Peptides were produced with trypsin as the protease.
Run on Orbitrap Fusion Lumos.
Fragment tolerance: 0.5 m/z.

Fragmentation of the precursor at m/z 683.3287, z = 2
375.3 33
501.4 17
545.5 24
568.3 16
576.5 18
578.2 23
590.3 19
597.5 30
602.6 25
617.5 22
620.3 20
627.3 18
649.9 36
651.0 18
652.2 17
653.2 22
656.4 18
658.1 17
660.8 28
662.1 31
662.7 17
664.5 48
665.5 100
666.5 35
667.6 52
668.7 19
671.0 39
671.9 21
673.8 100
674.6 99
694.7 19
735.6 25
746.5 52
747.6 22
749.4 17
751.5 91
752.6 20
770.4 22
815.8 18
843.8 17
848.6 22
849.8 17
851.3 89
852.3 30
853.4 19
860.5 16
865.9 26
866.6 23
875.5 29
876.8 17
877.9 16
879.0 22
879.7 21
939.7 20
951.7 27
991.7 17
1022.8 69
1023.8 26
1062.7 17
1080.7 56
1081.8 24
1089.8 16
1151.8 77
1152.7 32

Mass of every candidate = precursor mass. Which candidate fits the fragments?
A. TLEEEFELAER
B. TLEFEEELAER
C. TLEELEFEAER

B - TLEFEEELAER. Series b and y, matched ions: 9 for A, 11 for B and 7 for C.

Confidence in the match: 0.98
Annotated peaks: y_3 = 375.3, y_9^2 = 576.5, y_5 = 617.5, b_5 = 620.3, y_6 = 746.5, y_6 isotope = 747.6, b_6 = 749.4, b_7-H2O = 860.5, y_7 = 875.5, b_8 = 991.7, y_8 = 1022.8, y_8 isotope = 1023.8, b_9 = 1062.7, y_9 = 1151.8, y_9 isotope = 1152.7